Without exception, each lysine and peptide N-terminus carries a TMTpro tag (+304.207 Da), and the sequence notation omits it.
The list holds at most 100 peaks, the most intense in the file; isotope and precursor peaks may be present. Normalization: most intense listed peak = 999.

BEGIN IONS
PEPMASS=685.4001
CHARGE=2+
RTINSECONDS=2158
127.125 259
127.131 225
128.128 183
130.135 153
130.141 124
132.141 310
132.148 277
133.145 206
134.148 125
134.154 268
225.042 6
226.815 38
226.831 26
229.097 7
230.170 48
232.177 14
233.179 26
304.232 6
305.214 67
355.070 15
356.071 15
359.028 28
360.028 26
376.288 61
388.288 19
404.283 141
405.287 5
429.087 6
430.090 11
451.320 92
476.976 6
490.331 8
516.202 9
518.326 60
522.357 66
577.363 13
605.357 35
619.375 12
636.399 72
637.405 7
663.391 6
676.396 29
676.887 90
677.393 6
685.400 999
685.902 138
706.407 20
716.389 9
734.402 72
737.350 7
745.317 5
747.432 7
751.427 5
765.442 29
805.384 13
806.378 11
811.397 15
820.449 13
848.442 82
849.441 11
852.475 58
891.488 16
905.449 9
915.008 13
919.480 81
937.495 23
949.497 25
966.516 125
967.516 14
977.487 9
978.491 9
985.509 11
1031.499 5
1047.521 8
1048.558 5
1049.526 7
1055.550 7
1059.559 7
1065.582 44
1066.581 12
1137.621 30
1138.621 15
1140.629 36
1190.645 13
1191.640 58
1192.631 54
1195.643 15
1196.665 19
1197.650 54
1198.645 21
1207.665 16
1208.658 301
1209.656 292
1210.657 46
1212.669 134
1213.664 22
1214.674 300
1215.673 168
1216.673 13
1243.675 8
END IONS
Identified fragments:
y1: 451.320
y2: 522.357
y3: 636.399
y4: 765.442
y5: 852.475
y6: 966.516
b1: 404.283
b2: 518.326
b3: 605.357
b4: 734.402
b5: 848.442
b6: 919.480
y3-NH3: 619.375
y4-H2O: 747.432
y6-NH3: 949.497
b4-H2O: 716.389
a1: 376.288
a2: 490.331
a3: 577.363
a4: 706.407
a5: 820.449
a6: 891.488
precursor-H2O^2: 676.396
precursor-NH3^2: 676.887
precursor^2: 685.400
tag ion: 305.214
reporter: 127.125
reporter: 127.131
reporter: 128.128
reporter: 130.135
reporter: 130.141
reporter: 132.141
reporter: 132.148
reporter: 133.145
reporter: 134.148
reporter: 134.154
b1 13C: 405.287
y3 13C: 637.405
precursor-NH3^2 13C: 677.393
precursor^2 13C: 685.902
b5 13C: 849.441
y6 13C: 967.516
Sequence: VNSENAK [99%]
PTMs: only the fixed ones
Formula: C46[13C]14H102N12[15N]4O19
Cleavages seen: 6 of 6
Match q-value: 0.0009
Protein: Mcp protein (mcp, Q6MPC5)
Position in protein: 276-282

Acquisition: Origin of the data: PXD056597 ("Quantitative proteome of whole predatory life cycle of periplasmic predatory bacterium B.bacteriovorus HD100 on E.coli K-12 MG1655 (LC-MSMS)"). The sample is from Bdellovibrio bacteriovorus HD100. The sample: strain: HD100 and K-12 MG1655; material: cell pellet; genotype: wild type; medium: Ca/HEPES buffer. Cleavage enzyme: trypsin. Which instrument? Orbitrap Fusion Lumos.